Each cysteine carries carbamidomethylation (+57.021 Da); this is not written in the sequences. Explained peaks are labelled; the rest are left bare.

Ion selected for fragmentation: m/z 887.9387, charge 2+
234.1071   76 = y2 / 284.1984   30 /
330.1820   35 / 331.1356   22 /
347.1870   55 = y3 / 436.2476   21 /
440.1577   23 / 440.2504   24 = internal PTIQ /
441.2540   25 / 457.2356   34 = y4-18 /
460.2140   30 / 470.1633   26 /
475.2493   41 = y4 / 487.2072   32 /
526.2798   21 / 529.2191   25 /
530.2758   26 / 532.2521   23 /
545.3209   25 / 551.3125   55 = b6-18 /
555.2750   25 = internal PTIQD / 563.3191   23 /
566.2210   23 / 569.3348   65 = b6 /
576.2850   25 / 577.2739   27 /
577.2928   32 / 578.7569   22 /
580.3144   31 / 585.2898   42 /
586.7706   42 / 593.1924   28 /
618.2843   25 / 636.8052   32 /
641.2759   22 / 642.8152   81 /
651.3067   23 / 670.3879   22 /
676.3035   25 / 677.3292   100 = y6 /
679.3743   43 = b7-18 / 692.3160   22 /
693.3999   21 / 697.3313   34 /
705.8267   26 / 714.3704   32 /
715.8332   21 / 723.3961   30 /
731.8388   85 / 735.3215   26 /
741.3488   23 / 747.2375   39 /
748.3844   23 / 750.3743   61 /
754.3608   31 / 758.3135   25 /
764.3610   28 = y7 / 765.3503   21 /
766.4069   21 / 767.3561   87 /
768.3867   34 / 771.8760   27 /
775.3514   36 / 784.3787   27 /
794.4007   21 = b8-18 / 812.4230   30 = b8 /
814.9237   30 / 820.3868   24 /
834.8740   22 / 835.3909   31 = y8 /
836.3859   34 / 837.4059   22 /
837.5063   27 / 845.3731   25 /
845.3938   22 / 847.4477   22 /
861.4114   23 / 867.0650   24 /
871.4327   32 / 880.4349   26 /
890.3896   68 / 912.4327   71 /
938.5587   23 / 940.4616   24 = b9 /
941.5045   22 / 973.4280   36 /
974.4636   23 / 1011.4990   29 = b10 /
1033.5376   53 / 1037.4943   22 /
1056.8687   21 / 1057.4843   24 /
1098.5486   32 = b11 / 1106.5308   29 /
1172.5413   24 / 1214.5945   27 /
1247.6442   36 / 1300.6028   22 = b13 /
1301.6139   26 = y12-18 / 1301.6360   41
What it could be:
#1 ASVPTIQDQASAMQLSQ, 0.99
Molecular formula: C73H123N21O28S | Theoretical neutral mass: 1773.8567 Da | Precursor error: +3.5 ppm | Matched intensity: 23% | Bond coverage: 8 of 16 | Taxon: Homo sapiens | Measured neutral mass: 1773.863 Da

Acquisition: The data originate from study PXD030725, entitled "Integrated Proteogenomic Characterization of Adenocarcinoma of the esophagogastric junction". Sample species: Homo sapiens. Experimental condition: material: esophagogastric junction tissue. Enzyme used for proteolysis: trypsin. The experiment used autoflex as its mass spectrometer.